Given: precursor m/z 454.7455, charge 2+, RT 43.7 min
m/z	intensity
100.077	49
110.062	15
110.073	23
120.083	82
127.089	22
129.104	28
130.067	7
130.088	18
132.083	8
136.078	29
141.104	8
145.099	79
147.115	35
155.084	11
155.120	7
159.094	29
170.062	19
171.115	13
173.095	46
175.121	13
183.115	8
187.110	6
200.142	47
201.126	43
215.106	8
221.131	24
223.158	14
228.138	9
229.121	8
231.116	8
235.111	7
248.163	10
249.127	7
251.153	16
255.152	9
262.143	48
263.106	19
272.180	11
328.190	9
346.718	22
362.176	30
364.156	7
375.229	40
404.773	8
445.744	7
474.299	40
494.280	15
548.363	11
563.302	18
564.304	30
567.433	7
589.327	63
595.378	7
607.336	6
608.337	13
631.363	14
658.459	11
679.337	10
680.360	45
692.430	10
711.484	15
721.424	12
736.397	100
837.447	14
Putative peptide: ATFDVLDK, 0.99
Chemical formula: C41H65N9O14 | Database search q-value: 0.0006
Peak annotations:
mz,ion
147.115,y1 +K
262.143,y2 +D
375.229,y3 +L
474.299,y4 +V
589.327,y5 +D
736.397,y6 +F
837.447,y7 +T
173.095,b2 +AT
129.104,y1-H2O
130.088,y1-NH3
155.084,b2-H2O
145.099,a2
445.744,parent-H2O²⁺
187.110,internal-DV-CO
201.126,internal-LD-CO
215.106,internal-DV
221.131,internal-TF-CO
229.121,internal-LD
231.116,internal-TF-H2O
235.111,internal-FD-CO
249.127,internal-TF
263.106,internal-FD
328.190,internal-DVL
362.176,internal-FDV
364.156,internal-TFD
120.083,imm. F

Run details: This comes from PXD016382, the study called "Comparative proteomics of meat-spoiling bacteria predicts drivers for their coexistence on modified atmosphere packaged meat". Sample details: material: bacterial cells; medium: meat simulation medium; time: exponential growth phase. The digesting enzyme was trypsin. Instrument = Q Exactive HF-X; fragmentation = HCD.